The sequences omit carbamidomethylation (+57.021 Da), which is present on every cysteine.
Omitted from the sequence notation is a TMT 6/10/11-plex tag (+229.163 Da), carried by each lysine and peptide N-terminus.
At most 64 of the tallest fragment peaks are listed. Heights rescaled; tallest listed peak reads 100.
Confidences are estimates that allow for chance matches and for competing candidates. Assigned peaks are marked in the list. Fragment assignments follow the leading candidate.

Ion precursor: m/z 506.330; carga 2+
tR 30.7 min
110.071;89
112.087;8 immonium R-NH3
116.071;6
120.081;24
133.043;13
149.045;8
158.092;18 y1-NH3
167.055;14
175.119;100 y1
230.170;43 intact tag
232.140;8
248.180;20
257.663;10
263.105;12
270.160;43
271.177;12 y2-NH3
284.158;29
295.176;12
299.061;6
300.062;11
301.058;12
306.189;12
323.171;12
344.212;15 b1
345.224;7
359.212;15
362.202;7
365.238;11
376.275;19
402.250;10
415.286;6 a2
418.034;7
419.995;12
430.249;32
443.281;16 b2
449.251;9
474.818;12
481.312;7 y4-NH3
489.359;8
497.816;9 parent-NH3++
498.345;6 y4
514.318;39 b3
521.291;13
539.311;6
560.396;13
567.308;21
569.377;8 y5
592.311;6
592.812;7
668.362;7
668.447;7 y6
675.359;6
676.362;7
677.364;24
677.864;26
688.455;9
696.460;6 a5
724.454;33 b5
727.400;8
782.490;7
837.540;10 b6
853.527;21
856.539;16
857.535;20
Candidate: NVAPLLR - firm, 98%
Modifications: only the fixed ones
Molecular formula: C43[13C]4H83N12[15N]O11
Theoretical neutral mass: 1010.6440 Da
Matched intensity: 33%
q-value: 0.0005
Stretches of unproven order: P4-L5

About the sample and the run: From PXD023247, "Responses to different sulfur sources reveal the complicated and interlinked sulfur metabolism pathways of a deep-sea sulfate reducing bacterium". Derived from Oceanidesulfovibrio marinus. Recorded for this sample: run type: fraction series; strain: CS1; material: cells. The sample was digested using trypsin. MS2 spectra: HCD, acquired on Q Exactive Plus.